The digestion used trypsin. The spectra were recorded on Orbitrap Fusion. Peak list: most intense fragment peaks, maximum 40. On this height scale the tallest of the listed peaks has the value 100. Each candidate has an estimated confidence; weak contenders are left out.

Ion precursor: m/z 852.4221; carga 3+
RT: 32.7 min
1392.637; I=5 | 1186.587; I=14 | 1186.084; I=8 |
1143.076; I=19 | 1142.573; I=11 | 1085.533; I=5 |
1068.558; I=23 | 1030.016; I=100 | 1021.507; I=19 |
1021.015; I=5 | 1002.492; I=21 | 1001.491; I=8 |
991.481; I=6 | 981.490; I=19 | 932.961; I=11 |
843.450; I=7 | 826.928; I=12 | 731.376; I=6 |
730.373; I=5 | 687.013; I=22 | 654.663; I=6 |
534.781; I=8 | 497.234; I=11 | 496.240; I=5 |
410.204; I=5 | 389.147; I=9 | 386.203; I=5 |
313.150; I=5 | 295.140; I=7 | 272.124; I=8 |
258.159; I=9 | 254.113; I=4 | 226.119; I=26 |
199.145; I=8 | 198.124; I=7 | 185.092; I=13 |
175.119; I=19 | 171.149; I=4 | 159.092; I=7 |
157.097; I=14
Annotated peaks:
- a2, 157.10
- immonium W, 159.09
- y1, 175.12
- b2, 185.09
- int(PQ-CO), 198.12
- int(PQ), 226.12
- b3-H2O, 254.11
- b3, 272.12
- int(SPQ-H2O), 295.14
- int(SPQ), 313.15
- int(PSPQ), 410.20
- b5, 497.23
- y9^2, 534.78
- y13^2, 826.93
- y7, 843.45
- y15^2, 932.96
- y16^2, 981.49
- y17-H2O^2, 1021.02
- y17-NH3^2, 1021.51
- y17^2, 1030.02
- y9, 1068.56
- y18-NH3^2, 1085.53
- y19^2, 1142.57
- y19^2 M+1, 1143.08
- y20^2, 1186.08
- y20^2 M+1, 1186.59
Putative IDs:
1) SPSPQPPPDRNWQPQGFVLHDR (good, 90%)
Monoisotopic mass: 2554.2466 Da; Error: -0.8 ppm; Intensity explained: 76%; Bond coverage: 9 of 21; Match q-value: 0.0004; Precursor neutral mass: 2554.244 Da; Residues the ladder does not order: S1-P2, P4-Q5, P8-D9, R10-Q13, P14-Q15, G16-D21